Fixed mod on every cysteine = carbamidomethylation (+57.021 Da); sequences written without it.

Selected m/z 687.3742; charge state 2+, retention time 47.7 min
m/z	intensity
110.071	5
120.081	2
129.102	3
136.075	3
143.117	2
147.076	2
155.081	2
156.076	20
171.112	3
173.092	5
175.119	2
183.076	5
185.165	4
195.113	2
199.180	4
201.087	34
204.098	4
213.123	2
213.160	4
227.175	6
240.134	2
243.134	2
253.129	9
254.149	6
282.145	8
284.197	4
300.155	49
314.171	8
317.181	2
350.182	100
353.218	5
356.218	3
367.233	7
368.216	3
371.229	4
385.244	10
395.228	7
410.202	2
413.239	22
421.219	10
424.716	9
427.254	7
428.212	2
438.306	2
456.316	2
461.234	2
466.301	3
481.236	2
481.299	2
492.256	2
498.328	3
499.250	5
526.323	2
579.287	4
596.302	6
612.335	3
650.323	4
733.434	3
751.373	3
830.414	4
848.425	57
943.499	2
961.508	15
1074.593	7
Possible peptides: {"EAVILPTASAAPPH": "99%"}
Chemical formula: C62H100N16O19; Error: -0.9 ppm; Share of listed intensity explained: 82%; Neutral mass: 1372.734 Da; Termini: one end was not made by the enzyme; Stretches of unproven order: E1-A2
Explained peaks: 110.071 Imm-H | 143.117 internal AV-28 | 156.076 y1 | 171.112 internal AV | 173.092 a2 | 183.076 b2-18 | 185.165 internal VI-28 | 195.113 internal PP | 199.180 internal IL-28 | 201.087 b2 | 213.160 internal VI | 227.175 internal IL | 240.134 internal AAP | 253.129 y2 | 282.145 b3-18 | 284.197 internal AVI | 300.155 b3 | 350.182 y3 | 385.244 a4 | 395.228 b4-18 | 413.239 b4 | 421.219 y4 | 424.716 y9^2 | 428.212 internal PTASA | 492.256 y5 | 498.328 a5 | 499.250 internal PTASAA | 526.323 b5 | 579.287 y6 | 650.323 y7 | 751.373 y8 | 830.414 y9-18 | 848.425 y9 | 943.499 y10-18 | 961.508 y10 | 1074.593 y11

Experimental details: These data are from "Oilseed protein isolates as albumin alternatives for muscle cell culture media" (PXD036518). Sample details: organism: Brassica napus; material: rapeseed protein isolate; extract: alkaline extraction, acid precipitation, soluble at pH 7.2, ultrafiltration 3 kDa. Digested with trypsin. Instrument and fragmentation method: Orbitrap Exploris 480, HCD.